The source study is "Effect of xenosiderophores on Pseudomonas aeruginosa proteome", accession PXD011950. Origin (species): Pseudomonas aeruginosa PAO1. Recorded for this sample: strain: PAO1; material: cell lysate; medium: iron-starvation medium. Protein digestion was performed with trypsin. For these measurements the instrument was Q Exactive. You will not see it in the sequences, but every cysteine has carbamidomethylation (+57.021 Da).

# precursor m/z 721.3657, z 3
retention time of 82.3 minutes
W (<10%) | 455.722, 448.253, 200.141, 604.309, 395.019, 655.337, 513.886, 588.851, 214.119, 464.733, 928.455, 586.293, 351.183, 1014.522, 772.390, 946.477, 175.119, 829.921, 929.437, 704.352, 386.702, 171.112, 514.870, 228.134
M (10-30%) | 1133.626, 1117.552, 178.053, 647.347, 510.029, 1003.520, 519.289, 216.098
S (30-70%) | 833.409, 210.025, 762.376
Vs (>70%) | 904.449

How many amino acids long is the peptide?
Peptide length = 21 residues.

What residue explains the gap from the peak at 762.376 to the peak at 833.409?
The residue matching the gap of 71.033 is alanine (A), residue mass 71.037.

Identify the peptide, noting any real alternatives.
QVVNYPASSVNVAADQATTAR
Match confidence: 0.99
Next best: n/a

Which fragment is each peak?
y1 +R (175.12), y4 +TTA (448.25), y5 +A (519.29), y6 +Q (647.35), y7 +D (762.38), y8 +A (833.41), y9 +A (904.45), y10 +V (1003.52), y11 +N (1117.55), b2 +QV (228.13), b5 +VNY (604.31), b7 +PA (772.39), b9 +SS (946.48), b5-H2O (586.29), b9-H2O (928.46), b9-NH3 (929.44), a2 (200.14), internal VA (171.11), internal VN (214.12)

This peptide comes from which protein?
DUF2135 domain-containing protein (PA4487, Q9HVT4), residues 44 to 64.

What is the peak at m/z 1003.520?
Peak at m/z 1003.520, assigned y10: the last 10 residues (VAADQATTAR), charge 1+.

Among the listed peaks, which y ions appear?
y1, y4, y5, y6, y7, y8, y9, y10 and y11.